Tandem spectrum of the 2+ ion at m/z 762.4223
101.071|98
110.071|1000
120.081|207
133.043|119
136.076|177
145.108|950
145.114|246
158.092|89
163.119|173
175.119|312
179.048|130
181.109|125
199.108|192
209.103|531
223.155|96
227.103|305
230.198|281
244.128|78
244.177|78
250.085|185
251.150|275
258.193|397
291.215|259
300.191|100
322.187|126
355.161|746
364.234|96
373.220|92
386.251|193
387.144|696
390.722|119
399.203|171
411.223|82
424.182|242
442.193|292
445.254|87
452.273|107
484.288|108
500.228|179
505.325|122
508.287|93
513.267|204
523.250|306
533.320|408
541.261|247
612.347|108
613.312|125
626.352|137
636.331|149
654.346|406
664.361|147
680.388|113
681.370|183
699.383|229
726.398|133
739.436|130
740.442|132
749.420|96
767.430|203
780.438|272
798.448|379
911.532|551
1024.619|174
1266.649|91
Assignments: y1 +C[+57.0215] = 179.048 | y2 +A = 250.085 | y3 +H = 387.144 | y4 +L = 500.228 | y5 +L = 613.312 | y6 +L = 726.398 | y11 = 1266.649 | b1 +[+144.1021]-I = 258.193 | b3 +PE = 484.288 | b4 +Q = 612.347 | b5 +S = 699.383 | b6 +V = 798.448 | b7 +L = 911.532 | b8 +L = 1024.619 | b5-H2O = 681.370 | b6-H2O = 780.438 | a1 = 230.198 | internal SVL = 300.191 | internal LHA = 322.187 | internal PEQ = 355.161 | internal LLH = 364.234 | internal PEQS = 442.193 | internal PEQSV = 541.261 | internal PEQSVL = 654.346 | Q immonium = 101.071 | H immonium = 110.071 | C(cam) immonium = 133.043 | tag ion = 145.108
Match: [+144.1021]-IPEQSVLLLHAC[+57.0215], 99%
PTMs: an iTRAQ 4-plex tag on the N-terminus and carbamidomethylation on C12
Matched intensity: 56%
Bond coverage: 10 of 11
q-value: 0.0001
Protein: Aspartate aminotransferase, mitochondrial (Got2, P05202)
Species: Mus musculus
Specificity: one end was not made by the enzyme
Residues whose order the peaks leave open: P2-E3

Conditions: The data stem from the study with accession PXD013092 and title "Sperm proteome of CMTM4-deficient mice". Species sampled: Mus musculus. Experimental condition: material: sperm; itraq mix: Cmtm4 knockout and wild type. Peptides were generated by digestion with trypsin. MS instrument: Q Exactive.